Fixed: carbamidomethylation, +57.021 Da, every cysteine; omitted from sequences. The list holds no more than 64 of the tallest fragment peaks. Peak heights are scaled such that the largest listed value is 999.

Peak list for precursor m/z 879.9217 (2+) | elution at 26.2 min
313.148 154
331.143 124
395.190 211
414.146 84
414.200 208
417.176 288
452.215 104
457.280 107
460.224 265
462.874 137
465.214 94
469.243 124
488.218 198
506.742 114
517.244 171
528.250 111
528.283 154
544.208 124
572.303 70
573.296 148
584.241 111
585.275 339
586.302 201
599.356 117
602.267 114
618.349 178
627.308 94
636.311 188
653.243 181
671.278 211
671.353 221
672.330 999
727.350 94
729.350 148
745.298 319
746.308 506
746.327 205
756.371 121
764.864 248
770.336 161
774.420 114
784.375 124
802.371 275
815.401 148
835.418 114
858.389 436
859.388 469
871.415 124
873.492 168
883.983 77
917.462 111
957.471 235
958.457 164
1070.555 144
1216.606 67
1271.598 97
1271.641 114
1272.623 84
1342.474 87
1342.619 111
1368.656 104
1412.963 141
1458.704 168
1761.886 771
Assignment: MVADAGGSLVICGHSER
How sure: 0.99
PTMs: only the fixed ones | Formula: C71H119N23O25S2 | Monoisotopic mass: 1757.8189 Da | Intensity explained: 39% | Bonds covered: 12 of 16 | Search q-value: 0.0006 | Organism: Caulobacter vibrioides | Precursor neutral mass: 1757.829 Da | Order taken from the database: M1-V2, S15-R17
Fragment matches:
| m/z | ion |
|---|---|
| 331.143 | int ICG |
| 417.176 | b4 |
| 460.224 | a5 |
| 488.218 | b5 |
| 528.250 | y4 |
| 584.241 | b7-H2O |
| 585.275 | y5 |
| 602.267 | b7 |
| 627.308 | y12-H2O^2 |
| 636.311 | y12^2 |
| 671.278 | b8-H2O |
| 729.350 | y14^2 |
| 745.298 | y6 |
| 764.864 | y15^2 |
| 784.375 | b9-H2O |
| 802.371 | b9 |
| 858.389 | y7 |
| 859.388 | y7 isotope |
| 871.415 | parent-NH3^2 |
| 957.471 | y8 |
| 1070.555 | y9 |
| 1271.598 | y12 |
| 1368.656 | b14 |

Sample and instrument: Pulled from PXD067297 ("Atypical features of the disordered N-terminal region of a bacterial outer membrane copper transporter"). This sample is of Caulobacter vibrioides NA1000 origin. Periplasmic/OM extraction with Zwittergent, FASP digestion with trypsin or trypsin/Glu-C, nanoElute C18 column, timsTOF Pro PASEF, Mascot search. Conditions of this sample: strain: NA1000; medium: PYE. Protein cleavage by trypsin. Source instrument: timsTOF Pro.